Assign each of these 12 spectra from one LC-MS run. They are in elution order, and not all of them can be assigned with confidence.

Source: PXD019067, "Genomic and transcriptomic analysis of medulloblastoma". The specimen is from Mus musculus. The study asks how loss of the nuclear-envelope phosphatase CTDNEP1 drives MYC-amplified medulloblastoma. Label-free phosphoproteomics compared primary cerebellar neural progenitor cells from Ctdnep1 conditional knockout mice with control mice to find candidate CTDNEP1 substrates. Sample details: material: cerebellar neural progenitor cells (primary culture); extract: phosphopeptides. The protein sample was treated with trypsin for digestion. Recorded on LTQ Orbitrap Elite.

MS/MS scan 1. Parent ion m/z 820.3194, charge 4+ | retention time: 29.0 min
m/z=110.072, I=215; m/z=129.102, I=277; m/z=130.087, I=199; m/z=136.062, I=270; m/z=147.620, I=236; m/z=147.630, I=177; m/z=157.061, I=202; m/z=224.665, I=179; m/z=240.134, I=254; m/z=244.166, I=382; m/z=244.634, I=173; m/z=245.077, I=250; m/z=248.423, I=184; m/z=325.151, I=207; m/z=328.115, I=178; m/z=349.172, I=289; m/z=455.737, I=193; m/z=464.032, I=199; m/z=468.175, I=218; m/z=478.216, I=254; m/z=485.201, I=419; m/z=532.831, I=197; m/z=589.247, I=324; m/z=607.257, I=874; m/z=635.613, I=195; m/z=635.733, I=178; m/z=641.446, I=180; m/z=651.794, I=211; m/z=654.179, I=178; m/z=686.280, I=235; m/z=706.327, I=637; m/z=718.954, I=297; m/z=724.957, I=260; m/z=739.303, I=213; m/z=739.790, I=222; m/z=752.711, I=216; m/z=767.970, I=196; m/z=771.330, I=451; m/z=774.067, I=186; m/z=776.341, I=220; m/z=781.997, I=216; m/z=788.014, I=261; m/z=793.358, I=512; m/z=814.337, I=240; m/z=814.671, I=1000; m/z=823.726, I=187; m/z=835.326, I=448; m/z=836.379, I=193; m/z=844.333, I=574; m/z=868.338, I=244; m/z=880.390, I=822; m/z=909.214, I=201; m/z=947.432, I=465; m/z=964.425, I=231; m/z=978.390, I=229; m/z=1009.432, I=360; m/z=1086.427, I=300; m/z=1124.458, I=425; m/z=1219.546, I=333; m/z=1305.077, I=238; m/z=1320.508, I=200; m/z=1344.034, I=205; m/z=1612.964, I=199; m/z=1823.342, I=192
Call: S[Phospho]DTEDSQHTHAEHTEPGNTDESSVEESDK
Confidence: 0.40
Not ruled out: SDTEDS[Phospho]QHTHAEHTEPGNTDESSVEESDK (prob. 0.20); SDT[Phospho]EDSQHTHAEHTEPGNTDESSVEESDK (prob. 0.15); SDTEDSQHT[Phospho]HAEHTEPGNTDESSVEESDK (prob. 0.10)
Localization is not certain.
Protein match: ATPase family AAA domain-containing protein 2 (Atad2, Q8CDM1) | Residues: 849-877 | Species: Mus musculus
Peaks accounted for (first sequence): imm. H = 110.072; y1-H2O = 129.102; y1-NH3 = 130.087; y3 = 349.172; y4 = 478.216; internal PGNTD = 485.201; y5-H2O = 589.247; y5 = 607.257; y6 = 706.327; y7 = 793.358; b15-H3PO4²⁺ = 844.333; y8 = 880.390; b18-H3PO4²⁺ = 978.390; y9 = 1009.432; b20-H3PO4²⁺ = 1086.427; y10 = 1124.458; b12-H3PO4 = 1320.508

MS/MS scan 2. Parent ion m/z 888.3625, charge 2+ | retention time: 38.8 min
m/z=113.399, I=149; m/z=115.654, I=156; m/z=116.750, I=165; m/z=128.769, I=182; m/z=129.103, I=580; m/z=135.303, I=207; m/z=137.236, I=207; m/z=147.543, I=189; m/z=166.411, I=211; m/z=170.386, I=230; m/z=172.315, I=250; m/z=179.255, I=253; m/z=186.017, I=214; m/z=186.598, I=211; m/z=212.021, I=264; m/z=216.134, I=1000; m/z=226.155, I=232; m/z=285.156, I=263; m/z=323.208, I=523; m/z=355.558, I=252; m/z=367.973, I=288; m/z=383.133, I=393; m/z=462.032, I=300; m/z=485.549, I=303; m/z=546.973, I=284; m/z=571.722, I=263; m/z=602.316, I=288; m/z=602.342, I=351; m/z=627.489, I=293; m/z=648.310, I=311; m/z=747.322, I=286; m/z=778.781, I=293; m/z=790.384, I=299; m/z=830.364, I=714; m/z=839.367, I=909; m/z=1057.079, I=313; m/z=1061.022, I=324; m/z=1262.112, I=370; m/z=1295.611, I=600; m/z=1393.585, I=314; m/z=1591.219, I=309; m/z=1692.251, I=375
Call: SKS[Phospho]PPKSPEEEGAVS[Phospho]S
Confidence: 0.25
Not ruled out: SKS[Phospho]PPKS[Phospho]PEEEGAVSS (prob. 0.20); S[Phospho]KSPPKS[Phospho]PEEEGAVSS (prob. 0.05); S[Phospho]KSPPKSPEEEGAVS[Phospho]S (prob. 0.05)
Localization is not certain.
Peaks accounted for (first sequence): b2 = 216.134; b3-H3PO4 = 285.156; internal PPK = 323.208; b3 = 383.133; y13-H3PO4²⁺ = 648.310; parent-H3PO4²⁺ = 839.367; y13-H3PO4 = 1295.611; y13 = 1393.585

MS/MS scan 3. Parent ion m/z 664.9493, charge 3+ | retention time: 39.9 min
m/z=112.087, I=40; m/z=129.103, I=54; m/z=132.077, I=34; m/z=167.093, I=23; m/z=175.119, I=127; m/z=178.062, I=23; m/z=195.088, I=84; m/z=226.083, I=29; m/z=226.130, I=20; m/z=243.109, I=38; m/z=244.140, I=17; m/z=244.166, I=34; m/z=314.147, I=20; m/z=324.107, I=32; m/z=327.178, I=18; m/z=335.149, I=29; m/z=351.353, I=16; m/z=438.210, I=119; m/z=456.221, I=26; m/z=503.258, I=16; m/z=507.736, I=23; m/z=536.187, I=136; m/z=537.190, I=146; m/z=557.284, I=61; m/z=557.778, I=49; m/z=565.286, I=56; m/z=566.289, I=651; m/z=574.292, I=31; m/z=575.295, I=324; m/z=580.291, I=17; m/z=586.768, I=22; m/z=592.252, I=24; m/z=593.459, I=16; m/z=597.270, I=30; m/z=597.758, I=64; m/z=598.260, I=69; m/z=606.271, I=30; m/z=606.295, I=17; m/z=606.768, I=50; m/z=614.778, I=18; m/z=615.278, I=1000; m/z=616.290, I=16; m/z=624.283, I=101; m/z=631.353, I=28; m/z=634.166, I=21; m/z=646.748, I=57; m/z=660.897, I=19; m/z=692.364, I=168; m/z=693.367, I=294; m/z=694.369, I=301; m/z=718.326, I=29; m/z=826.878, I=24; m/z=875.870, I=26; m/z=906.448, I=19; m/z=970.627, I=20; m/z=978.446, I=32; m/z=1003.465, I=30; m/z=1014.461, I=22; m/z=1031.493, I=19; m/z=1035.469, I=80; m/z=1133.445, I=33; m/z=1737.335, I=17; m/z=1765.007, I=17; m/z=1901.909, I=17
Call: NQAQTSSES[Phospho]SFDKNVDR
Confidence: 0.25
Not ruled out: NQAQTSSESS[Phospho]FDKNVDR (prob. 0.20); NQAQTS[Phospho]SESSFDKNVDR (prob. 0.15); NQAQTSS[Phospho]ESSFDKNVDR (prob. 0.15)
Localization is not certain.
Peaks accounted for (first sequence): imm. R-NH3 = 112.087; y1 = 175.119; b2-NH3 = 226.083; b2 = 243.109; b3 = 314.147; y4 = 503.258; y5 = 631.353; y15-H3PO4²⁺ = 826.878; y15²⁺ = 875.870

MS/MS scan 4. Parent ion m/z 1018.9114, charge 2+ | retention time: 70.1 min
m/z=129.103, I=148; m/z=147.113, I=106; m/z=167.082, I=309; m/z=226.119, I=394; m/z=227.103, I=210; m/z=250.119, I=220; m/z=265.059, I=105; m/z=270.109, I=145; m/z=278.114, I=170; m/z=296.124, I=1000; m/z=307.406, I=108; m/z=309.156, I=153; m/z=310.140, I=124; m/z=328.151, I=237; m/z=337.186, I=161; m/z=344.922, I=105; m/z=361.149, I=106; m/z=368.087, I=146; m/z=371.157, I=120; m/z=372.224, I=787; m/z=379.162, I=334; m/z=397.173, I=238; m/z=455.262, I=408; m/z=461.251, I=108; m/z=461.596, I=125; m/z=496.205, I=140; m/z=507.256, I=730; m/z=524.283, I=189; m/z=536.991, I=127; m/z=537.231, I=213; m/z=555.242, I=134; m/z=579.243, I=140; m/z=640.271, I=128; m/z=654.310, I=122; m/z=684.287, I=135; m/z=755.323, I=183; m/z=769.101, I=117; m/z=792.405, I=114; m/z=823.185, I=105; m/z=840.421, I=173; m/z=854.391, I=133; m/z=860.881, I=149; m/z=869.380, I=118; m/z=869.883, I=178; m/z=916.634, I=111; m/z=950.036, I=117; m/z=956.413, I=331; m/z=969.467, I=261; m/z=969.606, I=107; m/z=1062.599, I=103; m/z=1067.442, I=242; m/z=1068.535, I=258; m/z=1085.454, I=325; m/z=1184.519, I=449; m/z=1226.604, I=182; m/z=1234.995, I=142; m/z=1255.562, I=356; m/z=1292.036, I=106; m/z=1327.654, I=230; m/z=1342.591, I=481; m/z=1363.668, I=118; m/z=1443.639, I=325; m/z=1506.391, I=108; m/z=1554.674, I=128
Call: AES[Phospho]PETSAVESTQST[Phospho]PQK
Confidence: 0.90
Not ruled out: AES[Phospho]PETSAVESTQS[Phospho]TPQK (prob. 0.05)
Localization is not certain.
Precursor error: +2.8 ppm | Protein match: Sister chromatid cohesion protein PDS5 homolog B (Pds5b, Q4VA53) | Residues: 1354-1371 | Species: Mus musculus
Peaks accounted for (first sequence): y1-H2O = 129.103; y1 = 147.113; b3-H3PO4 = 270.109; internal PET-H2O = 310.140; internal PET = 328.151; b3 = 368.087; y3 = 372.224; y4-H3PO4 = 455.262; b5-H3PO4 = 496.205; y5 = 640.271; b7-H3PO4 = 684.287; b8-H3PO4 = 755.323; b9-H3PO4 = 854.391; y7 = 869.380; y16-H3PO4²⁺ = 869.883; y8 = 956.413; y9-H2O = 1067.442; y9 = 1085.454; y10 = 1184.519; y11 = 1255.562; y12 = 1342.591; y13 = 1443.639; y14-H2O = 1554.674

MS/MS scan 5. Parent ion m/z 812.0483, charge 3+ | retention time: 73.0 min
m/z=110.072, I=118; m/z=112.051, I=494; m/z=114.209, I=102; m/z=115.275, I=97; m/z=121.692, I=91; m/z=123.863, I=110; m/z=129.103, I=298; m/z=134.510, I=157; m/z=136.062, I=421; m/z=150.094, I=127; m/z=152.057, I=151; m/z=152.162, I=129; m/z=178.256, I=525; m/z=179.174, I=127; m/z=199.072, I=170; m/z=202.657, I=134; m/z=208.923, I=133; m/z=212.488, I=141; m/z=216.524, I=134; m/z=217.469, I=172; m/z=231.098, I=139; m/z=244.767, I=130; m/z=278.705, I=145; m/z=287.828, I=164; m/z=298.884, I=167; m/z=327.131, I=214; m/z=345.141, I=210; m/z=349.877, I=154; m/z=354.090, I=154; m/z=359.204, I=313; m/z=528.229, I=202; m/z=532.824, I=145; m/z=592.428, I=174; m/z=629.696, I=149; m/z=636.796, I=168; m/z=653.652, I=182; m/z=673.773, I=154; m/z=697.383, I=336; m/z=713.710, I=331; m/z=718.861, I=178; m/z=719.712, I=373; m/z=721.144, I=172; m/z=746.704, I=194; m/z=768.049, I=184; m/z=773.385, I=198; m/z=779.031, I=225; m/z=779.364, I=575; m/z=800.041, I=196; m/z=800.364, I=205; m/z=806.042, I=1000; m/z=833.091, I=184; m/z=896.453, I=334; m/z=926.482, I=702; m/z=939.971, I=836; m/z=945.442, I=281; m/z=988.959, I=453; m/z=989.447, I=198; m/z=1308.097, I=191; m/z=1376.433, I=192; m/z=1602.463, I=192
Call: QSELSAEES[Phospho]PEKLGTSQLHQR
Confidence: 0.90
Precursor error: +2.4 ppm | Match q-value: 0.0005 | Protein match: Coiled-coil domain-containing protein 93 (Ccdc93, Q7TQK5) | Residues: 297-317 | Species: Mus musculus
Peaks accounted for: imm. H = 110.072; b2-NH3 = 199.072; b3-H2O = 327.131; b3 = 345.141; b5-NH3 = 528.229; y12²⁺ = 697.383; parent-H2O³⁺ = 806.042; y16-H3PO4²⁺ = 896.453; y8 = 926.482; y17-H3PO4²⁺ = 939.971; y16²⁺ = 945.442; y17²⁺ = 988.959; b18-NH3²⁺ = 989.447

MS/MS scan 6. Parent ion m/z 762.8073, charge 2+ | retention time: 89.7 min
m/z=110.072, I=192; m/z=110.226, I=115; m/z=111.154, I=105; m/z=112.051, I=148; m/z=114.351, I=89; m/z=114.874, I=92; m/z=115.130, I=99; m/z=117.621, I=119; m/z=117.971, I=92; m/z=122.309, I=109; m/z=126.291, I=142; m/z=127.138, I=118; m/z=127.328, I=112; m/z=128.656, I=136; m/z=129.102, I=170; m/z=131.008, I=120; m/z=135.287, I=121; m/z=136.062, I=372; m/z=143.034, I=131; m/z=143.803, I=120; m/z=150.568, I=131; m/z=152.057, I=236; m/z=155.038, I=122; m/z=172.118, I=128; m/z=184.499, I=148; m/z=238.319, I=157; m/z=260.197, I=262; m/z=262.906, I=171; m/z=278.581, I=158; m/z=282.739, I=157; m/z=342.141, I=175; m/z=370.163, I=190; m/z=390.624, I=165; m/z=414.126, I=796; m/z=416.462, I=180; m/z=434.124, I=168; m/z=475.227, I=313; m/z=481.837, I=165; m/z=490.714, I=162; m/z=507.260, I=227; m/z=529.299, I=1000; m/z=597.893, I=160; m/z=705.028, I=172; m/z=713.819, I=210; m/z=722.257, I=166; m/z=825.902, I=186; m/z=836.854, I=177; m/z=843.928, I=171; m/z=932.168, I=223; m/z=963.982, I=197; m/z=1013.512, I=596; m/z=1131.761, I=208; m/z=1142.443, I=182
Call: GS[Phospho]DGDPGAC[Carbamidomethyl]VPGDLK
Confidence: 0.60
Peaks accounted for: y1-H2O = 129.102; y2 = 260.197; b5-H3PO4 = 414.126; y10²⁺ = 507.260; y5 = 529.299; parent-H3PO4²⁺ = 713.819; y10 = 1013.512

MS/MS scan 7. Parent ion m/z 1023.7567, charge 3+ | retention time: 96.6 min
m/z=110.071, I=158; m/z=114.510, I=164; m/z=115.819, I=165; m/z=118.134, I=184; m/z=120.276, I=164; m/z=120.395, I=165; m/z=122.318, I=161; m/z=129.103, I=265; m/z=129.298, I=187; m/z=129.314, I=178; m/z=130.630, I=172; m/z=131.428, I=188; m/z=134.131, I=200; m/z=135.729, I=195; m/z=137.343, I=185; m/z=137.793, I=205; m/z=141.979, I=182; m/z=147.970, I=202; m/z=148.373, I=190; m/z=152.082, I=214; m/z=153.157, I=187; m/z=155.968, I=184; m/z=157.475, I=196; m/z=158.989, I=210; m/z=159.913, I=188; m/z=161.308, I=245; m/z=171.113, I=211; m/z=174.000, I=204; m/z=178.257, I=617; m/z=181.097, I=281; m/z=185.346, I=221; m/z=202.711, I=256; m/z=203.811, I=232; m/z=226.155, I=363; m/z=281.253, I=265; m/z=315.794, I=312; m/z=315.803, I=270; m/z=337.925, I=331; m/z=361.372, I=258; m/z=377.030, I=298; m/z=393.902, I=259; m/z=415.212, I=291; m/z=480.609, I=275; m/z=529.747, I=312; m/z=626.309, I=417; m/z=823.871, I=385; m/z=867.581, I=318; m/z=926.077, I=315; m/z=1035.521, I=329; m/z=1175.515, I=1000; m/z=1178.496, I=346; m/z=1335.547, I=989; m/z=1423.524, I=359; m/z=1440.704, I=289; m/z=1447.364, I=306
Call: KPENPS[Phospho]ESDTEEPTIC[Carbamidomethyl]GPTQDDFHMK
Confidence: 0.25
Not ruled out: KPENPSES[Phospho]DTEEPTIC[Carbamidomethyl]GPTQDDFHMK (prob. 0.25); KPENPSESDT[Phospho]EEPTIC[Carbamidomethyl]GPTQDDFHMK (prob. 0.10)
Localization is not certain.
Peaks accounted for (first sequence): imm. H = 110.071; y1-H2O = 129.103; b2 = 226.155; y3 = 415.212; y14²⁺ = 823.871; y10 = 1175.515; y11 = 1335.547; b12 = 1423.524

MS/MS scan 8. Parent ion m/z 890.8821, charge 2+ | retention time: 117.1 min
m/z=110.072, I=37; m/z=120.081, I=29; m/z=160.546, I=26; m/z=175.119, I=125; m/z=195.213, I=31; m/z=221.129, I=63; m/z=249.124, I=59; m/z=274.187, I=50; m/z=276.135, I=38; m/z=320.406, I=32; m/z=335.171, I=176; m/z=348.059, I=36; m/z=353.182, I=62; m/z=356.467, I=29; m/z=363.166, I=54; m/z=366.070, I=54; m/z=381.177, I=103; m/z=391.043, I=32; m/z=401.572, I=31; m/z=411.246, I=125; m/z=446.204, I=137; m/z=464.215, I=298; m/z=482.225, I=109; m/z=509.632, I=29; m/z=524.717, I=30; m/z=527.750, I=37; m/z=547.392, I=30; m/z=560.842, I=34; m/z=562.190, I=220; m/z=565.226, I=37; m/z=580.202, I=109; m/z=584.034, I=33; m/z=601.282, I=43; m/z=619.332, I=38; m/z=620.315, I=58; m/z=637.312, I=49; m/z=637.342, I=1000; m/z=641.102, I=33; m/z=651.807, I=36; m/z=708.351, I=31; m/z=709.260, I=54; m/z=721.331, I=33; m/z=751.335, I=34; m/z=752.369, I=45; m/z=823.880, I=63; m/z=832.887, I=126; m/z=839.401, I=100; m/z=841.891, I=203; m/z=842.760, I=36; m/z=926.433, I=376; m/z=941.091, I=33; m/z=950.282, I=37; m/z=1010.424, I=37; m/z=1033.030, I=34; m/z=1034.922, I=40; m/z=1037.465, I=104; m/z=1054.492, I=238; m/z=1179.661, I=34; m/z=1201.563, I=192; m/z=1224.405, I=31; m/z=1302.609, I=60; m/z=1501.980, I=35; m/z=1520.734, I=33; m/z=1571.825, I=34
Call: [Gln->pyro-Glu]-QSS[Phospho]LTFQSSDPEHVR
Confidence: 0.65
Not ruled out: [Gln->pyro-Glu]-QS[Phospho]SLTFQSSDPEHVR (prob. 0.35)
Localization is not certain.
Protein match: Cordon-bleu protein-like 1 (Cobll1, Q3UMF0) | Residues: 1213-1227 | Species: Mus musculus
Peaks accounted for (first sequence): imm. H = 110.072; imm. F = 120.081; y1 = 175.119; internal TF-CO = 221.129; internal TF = 249.124; y2 = 274.187; internal FQ = 276.135; b3-H2O = 348.059; internal FQS = 363.166; b3 = 366.070; b4-H3PO4 = 381.177; y3 = 411.246; internal TFQS = 464.215; b5-H3PO4 = 482.225; y9²⁺ = 527.750; b5-H2O = 562.190; b5 = 580.202; y10²⁺ = 601.282; y5-H2O = 619.332; y5-NH3 = 620.315; y5 = 637.342; y11²⁺ = 651.807; y12²⁺ = 708.351; b6-H2O = 709.260; y6 = 752.369; y7 = 839.401; parent-H3PO4²⁺ = 841.891; y8 = 926.433; y9-NH3 = 1037.465; y9 = 1054.492; y10 = 1201.563; y11 = 1302.609

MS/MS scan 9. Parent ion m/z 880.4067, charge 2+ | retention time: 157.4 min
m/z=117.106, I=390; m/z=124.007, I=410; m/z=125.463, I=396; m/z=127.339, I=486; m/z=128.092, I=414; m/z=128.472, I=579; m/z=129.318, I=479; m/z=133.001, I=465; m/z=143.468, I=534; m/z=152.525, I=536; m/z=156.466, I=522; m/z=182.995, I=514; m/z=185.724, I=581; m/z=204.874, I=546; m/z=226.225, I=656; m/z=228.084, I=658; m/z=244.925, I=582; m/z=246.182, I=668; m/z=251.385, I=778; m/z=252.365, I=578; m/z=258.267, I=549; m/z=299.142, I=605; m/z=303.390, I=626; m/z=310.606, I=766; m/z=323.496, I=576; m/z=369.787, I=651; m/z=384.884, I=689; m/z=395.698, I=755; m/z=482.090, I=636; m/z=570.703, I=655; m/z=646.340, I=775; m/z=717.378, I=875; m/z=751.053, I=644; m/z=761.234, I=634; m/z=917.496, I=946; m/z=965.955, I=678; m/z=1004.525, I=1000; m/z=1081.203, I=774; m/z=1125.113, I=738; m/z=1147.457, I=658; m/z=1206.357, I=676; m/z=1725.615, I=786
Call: SSSET[Phospho]ALSSLAGDDIVK
Confidence: 0.35
Not ruled out: S[Phospho]SSETALSSLAGDDIVK (prob. 0.35); SSS[Phospho]ETALSSLAGDDIVK (prob. 0.10); SS[Phospho]SETALSSLAGDDIVK (prob. 0.10)
Localization is not certain.
Protein match: Cerebellar degeneration-related protein 2 (Cdr2, P97817) | Residues: 308-324 | Species: Mus musculus
Peaks accounted for (first sequence): y2 = 246.182; y6 = 646.340; y7 = 717.378; y9 = 917.496; y10 = 1004.525

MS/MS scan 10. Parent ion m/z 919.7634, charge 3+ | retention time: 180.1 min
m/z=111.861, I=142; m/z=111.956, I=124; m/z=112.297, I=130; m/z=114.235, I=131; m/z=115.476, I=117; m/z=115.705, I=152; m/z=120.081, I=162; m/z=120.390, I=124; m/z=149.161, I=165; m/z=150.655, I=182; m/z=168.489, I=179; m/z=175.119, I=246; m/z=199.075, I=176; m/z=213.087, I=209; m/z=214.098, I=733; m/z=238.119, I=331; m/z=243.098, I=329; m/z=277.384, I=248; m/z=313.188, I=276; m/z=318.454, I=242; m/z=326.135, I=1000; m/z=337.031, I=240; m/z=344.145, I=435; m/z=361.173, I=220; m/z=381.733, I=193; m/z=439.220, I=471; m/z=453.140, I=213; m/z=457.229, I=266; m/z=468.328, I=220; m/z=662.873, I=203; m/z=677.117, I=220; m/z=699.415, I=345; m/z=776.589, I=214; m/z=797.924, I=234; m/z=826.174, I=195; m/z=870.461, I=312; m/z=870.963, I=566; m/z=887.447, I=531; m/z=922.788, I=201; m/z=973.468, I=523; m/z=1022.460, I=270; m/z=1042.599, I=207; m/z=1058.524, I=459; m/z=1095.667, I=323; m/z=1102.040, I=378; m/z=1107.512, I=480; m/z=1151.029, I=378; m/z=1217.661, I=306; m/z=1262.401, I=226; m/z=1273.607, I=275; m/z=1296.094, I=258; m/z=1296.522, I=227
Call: [Acetyl]-AETLSGLGDASAAGAAAVSSAAS[Phospho]ETGTRR
Confidence: 0.45
Not ruled out: [Acetyl]-AETLSGLGDASAAGAAAVSSAASET[Phospho]GTRR (prob. 0.25); [Acetyl]-AETLSGLGDASAAGAAAVSSAASETGT[Phospho]RR (prob. 0.15)
Localization is not certain.
Protein match: Scaffold attachment factor B1 (Safb, D3YXK2) | Residues: 2-30 | Species: Mus musculus
Peaks accounted for (first sequence): y1 = 175.119; b2 = 243.098; internal AAAV = 313.188; b3-H2O = 326.135; b3 = 344.145; b4-H2O = 439.220; b4 = 457.229; y20-H3PO4²⁺ = 887.447; y22-H3PO4²⁺ = 973.468; y22²⁺ = 1022.460; y24-H3PO4²⁺ = 1058.524; y25-H3PO4²⁺ = 1102.040; y24²⁺ = 1107.512; y25²⁺ = 1151.029

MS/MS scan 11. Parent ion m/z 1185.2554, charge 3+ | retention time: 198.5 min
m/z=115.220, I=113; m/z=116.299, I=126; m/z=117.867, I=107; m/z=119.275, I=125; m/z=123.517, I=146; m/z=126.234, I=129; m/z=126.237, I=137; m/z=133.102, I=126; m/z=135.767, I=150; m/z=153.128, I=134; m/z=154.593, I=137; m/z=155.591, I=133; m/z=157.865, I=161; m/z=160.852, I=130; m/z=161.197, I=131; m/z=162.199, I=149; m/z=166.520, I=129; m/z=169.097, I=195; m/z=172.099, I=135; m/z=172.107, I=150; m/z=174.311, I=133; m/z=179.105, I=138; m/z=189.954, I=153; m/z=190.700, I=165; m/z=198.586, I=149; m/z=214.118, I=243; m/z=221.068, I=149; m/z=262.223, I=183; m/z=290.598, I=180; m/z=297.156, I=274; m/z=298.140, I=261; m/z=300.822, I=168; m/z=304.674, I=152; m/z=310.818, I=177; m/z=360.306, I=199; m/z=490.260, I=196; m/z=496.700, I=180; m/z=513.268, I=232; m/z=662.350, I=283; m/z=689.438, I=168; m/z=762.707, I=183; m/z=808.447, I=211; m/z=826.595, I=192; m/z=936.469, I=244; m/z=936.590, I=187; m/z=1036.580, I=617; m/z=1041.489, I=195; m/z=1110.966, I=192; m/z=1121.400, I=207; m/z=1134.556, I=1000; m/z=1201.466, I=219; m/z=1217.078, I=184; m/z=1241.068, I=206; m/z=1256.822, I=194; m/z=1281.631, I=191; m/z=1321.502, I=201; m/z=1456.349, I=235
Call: VNIADPDIQSEVSVQSPEAIAQQPAQVLSQS[Phospho]PK
Confidence: 0.45
Not ruled out: VNIADPDIQSEVSVQSPEAIAQQPAQVLS[Phospho]QSPK (prob. 0.10)
Localization is not certain.
Peaks accounted for (first sequence): b2 = 214.118; internal QPA = 297.156; internal PEA = 298.140; b5 = 513.268; y17²⁺ = 936.469; y10-H3PO4 = 1036.580; y10 = 1134.556; b12 = 1281.631

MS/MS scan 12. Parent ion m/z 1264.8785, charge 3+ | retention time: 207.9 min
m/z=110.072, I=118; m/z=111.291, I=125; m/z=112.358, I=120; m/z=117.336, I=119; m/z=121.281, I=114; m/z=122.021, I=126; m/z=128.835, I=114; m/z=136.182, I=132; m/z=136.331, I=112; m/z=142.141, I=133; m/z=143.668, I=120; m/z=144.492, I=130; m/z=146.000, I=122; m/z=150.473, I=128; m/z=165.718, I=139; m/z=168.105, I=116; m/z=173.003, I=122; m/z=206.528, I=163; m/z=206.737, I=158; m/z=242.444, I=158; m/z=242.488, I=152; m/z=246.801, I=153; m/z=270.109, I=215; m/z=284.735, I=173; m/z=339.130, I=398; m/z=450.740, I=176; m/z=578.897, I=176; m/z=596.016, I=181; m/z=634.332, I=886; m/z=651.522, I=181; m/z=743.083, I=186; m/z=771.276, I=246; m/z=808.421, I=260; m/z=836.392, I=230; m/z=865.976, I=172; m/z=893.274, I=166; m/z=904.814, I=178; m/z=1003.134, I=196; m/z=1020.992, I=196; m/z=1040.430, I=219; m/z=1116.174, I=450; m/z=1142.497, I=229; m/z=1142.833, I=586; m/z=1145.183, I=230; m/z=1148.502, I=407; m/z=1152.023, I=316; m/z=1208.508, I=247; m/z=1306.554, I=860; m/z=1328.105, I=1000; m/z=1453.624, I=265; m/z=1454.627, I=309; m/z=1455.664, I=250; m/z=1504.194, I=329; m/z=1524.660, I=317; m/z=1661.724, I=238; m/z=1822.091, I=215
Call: DFS[Phospho]PGDSPPGTPPASPLSSAWHAFPEEDSDSPQFR
Confidence: 0.55
Not ruled out: DFSPGDS[Phospho]PPGTPPASPLSSAWHAFPEEDSDSPQFR (prob. 0.35)
Localization is not certain.
Protein match: TBC1 domain family member 4 (Tbc1d4, Q8BYJ6) | Residues: 610-644 | Species: Mus musculus
Peaks accounted for (first sequence): imm. H = 110.072; internal PGD = 270.109; y5 = 634.332; y7 = 836.392; b11-H3PO4 = 1040.430; y20²⁺ = 1152.023; y11 = 1306.554; y24²⁺ = 1328.105; y12 = 1453.624; y12 iso1 = 1454.627; y27²⁺ = 1455.664; y28²⁺ = 1504.194; y13 = 1524.660; y14 = 1661.724